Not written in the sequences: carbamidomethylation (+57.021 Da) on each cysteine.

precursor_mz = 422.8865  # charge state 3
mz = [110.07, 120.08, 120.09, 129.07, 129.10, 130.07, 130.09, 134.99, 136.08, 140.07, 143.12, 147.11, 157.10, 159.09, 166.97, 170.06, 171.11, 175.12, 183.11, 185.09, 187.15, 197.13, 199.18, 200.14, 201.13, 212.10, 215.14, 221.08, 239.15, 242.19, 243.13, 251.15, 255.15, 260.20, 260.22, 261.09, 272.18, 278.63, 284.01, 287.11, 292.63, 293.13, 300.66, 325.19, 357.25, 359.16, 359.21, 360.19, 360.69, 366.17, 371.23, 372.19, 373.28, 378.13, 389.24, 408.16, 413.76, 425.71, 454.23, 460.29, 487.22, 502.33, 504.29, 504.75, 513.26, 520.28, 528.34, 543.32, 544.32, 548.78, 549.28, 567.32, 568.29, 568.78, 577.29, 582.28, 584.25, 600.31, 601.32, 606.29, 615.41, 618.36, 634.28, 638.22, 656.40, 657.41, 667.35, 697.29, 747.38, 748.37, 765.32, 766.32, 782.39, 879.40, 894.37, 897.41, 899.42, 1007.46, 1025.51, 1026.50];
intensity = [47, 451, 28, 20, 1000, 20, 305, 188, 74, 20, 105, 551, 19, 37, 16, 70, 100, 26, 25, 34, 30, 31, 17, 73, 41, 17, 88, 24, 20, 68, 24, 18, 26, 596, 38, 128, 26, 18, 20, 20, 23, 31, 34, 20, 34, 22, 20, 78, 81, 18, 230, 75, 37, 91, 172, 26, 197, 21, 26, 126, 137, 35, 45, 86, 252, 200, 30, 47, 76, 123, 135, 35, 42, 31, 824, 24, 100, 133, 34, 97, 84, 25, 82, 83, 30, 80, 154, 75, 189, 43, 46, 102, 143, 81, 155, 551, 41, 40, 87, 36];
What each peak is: {"y1 +K": 147.11, "y2 +I": 260.20, "y3 +E": 389.24, "y4 +M": 520.28, "y5 +F": 667.35, "y6 +D": 782.39, "y7 +D": 897.41, "y8 +K": 1025.51, "y8(2+)": 513.26, "y9(2+) +A": 548.78, "y10(2+) +G": 577.29, "b2 +LG": 171.11, "b6": 600.31, "b6(2+)": 300.66, "b7 +F": 747.38, "b9 +ME": 1007.46, "y1-H2O": 129.10, "y1-NH3": 130.09, "y2-H2O": 242.19, "y3-H2O": 371.23, "y7-H2O": 879.40, "y8-NH3(2+)": 504.75, "y10-H2O(2+)": 568.29, "y10-NH3(2+)": 568.78, "a2": 143.12, "internal GA": 129.07, "internal AK": 200.14, "internal EI-CO": 215.14, "internal EI": 243.13, "internal ME": 261.09, "internal GAKD": 372.19, "internal DDF": 378.13, "internal FME": 408.16, "Imm-F": 120.08, "y9(2+) isotope": 549.28}
Plausible peptides:
  LGAKDDFMEIK [0.99]
Mods: none
Molecular formula: C56H91N13O18S
Error: +4.0 ppm
Protein: Serine/threonine-protein kinase Sgk1 (SGK1, O00141)
Residues: 340-350
Taxon: Homo sapiens
Order not shown by the fragments: none

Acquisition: Taxon: Homo sapiens. The digestion used trypsin. Method used for fragmentation: HCD.